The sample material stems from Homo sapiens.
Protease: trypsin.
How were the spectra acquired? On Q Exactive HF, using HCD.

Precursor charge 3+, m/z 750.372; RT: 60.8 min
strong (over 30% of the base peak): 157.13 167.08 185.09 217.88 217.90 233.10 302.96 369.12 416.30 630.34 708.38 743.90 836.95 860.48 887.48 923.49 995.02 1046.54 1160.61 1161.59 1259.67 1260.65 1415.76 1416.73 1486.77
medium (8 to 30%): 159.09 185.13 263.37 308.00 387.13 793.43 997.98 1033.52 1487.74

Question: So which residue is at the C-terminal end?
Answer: The residue is lysine (K).

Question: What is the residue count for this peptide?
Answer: 22 residues long.

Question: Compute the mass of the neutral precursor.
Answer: Mass (neutral) 2248.094 Da, computed as (m/z − 1.00728) × 3.

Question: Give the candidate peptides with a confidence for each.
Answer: EMGSATSVAGVVNGESLEDIRK (99%)

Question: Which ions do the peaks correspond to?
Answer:
y10 1160.61
a2 233.10
y17 2+ 887.48
y9 1046.54
y11 1259.67
y14 2+ 743.90
y13 2+ 708.38
y16 2+ 836.95
y7 860.48
y20 2+ 995.02
y13 1415.76
y11 2+ 630.34
y14 1486.77
y3 416.30
b4-H2O 387.13
y15 2+ 793.43

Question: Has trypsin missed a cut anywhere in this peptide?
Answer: Yes, 1: after R21.

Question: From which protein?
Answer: Protein HIRA (HIRA, P54198), residues 422 to 443.

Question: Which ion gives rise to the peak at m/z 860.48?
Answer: The identity of the m/z 860.48 peak is y7: the last 7 residues (SLEDIRK), charge 1+.